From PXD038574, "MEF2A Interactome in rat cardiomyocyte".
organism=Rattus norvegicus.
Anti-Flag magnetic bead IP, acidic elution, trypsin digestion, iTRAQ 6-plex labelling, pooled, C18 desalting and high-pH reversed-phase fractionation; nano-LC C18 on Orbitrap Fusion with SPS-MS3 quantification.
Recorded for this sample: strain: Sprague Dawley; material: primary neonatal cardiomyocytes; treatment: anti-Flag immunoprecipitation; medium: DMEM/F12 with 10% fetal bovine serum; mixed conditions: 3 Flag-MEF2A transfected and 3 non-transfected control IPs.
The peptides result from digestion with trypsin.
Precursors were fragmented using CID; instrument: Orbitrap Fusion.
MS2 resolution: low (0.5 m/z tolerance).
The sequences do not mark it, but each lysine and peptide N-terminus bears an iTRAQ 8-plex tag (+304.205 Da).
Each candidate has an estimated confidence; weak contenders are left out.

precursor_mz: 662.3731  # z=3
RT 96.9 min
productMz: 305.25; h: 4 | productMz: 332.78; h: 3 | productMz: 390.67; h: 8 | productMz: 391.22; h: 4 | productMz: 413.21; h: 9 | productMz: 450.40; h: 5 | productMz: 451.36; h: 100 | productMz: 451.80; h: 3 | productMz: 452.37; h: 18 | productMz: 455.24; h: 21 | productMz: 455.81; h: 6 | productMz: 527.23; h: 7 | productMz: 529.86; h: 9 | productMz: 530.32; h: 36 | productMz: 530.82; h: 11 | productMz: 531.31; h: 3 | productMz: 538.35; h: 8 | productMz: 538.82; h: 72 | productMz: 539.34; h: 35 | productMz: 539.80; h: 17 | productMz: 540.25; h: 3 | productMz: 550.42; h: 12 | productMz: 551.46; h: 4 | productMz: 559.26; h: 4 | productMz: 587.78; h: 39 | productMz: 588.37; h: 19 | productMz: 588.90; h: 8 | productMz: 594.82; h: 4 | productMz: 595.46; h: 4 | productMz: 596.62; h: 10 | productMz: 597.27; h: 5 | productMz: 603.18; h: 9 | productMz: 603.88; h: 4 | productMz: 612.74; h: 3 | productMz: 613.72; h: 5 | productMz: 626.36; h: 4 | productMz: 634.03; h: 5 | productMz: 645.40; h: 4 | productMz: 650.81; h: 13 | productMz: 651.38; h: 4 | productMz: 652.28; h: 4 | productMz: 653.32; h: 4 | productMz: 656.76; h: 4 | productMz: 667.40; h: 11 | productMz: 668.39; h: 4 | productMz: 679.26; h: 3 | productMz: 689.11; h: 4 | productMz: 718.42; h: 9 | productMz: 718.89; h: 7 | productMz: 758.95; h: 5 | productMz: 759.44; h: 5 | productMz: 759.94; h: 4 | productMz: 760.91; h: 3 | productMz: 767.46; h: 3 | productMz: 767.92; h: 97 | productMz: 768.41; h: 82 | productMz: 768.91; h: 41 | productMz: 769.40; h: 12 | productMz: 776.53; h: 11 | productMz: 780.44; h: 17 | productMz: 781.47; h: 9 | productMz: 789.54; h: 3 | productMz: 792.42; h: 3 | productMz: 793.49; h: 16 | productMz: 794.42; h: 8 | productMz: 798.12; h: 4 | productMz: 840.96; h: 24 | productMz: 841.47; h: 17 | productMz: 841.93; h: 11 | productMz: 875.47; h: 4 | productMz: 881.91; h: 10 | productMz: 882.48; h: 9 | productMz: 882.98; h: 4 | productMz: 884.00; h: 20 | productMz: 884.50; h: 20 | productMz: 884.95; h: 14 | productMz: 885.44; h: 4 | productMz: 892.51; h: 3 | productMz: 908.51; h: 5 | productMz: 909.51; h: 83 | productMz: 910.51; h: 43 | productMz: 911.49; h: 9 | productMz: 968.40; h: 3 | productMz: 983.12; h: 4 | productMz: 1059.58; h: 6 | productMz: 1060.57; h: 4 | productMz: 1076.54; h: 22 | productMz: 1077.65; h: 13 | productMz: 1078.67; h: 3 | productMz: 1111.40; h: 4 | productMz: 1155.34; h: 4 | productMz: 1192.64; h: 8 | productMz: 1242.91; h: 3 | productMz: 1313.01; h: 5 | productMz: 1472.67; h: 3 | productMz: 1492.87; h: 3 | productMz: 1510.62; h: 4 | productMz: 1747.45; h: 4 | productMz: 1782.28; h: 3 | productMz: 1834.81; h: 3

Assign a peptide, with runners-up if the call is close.
SGFALEPSVENVK - very strong

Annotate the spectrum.
mz,ion
332.78,y3²⁺
451.36,y1
455.24,b6²⁺
529.86,y7-H2O²⁺
538.35,b8-H2O²⁺
538.82,y7²⁺
550.42,y2
551.46,y2+i
587.78,b9-H2O²⁺
603.18,y8²⁺
650.81,y9-H2O²⁺
667.40,b4
668.39,b4+i
718.42,b11²⁺
758.95,b12-H2O²⁺
767.92,b12²⁺
776.53,y4-NH3
780.44,b5
781.47,b5+i
793.49,y4
794.42,y4+i
892.51,y5
909.51,b6
910.51,b6+i
1059.58,y7-NH3
1060.57,y7-NH3+i
1076.54,y7
1077.65,y7+i
1192.64,b9

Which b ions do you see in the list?
b4, b5, b6, b9, b11 and b12.